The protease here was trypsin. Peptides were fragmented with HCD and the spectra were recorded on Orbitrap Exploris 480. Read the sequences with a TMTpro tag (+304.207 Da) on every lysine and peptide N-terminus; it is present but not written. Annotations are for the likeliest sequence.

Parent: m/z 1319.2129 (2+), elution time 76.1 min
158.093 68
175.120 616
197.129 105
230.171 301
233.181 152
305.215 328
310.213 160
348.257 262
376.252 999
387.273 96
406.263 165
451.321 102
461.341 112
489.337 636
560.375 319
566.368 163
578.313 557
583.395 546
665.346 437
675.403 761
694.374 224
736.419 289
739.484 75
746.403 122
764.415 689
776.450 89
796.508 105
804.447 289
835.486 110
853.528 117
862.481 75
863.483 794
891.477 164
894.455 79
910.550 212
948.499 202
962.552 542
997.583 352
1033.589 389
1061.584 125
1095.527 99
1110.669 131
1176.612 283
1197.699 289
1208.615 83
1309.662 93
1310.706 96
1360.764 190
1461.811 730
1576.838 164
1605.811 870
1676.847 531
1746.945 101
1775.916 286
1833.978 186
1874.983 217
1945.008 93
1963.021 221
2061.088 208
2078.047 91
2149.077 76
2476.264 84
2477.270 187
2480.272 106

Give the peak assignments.
175.120 y1 +R, 387.273 y3 +LV, 583.395 y5 +PV, 739.484 y7 +GV, 796.508 y8 +G, 853.528 y9 +G, 910.550 y10 +G, 997.583 y11 +S, 1110.669 y12 +L, 1197.699 y13 +S, 1360.764 y14 +Y, 1461.811 y15 +T, 1576.838 y16 +D, 1746.945 y18 +GL, 1833.978 y19 +S, 1963.021 y20 +E, 2078.047 y21 +D, 2149.077 y22 +A, 376.252 b1 +A, 489.337 b2 +L, 560.375 b3 +A, 675.403 b4 +D, 804.447 b5 +E, 891.477 b6 +S, 948.499 b7 +G, 1061.584 b8 +L, 1176.612 b9 +D, 158.093 y1-NH3, 566.368 y5-NH3, 1945.008 y20-H2O, 348.257 a1, 461.341 a2, 776.450 a5, 863.483 a6, 1033.589 a8, 1310.706 prec-NH3(2+), 197.129 int VP, 310.213 int PVL, 305.215 tag ion

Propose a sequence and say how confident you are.
ALADESGLDTYSLSGGGGVPVLVR (confidence 99%)

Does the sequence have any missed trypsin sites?
None present.

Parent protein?
Alpha-N-acetylglucosaminidase (Naglu, O88325), residues 53 to 76.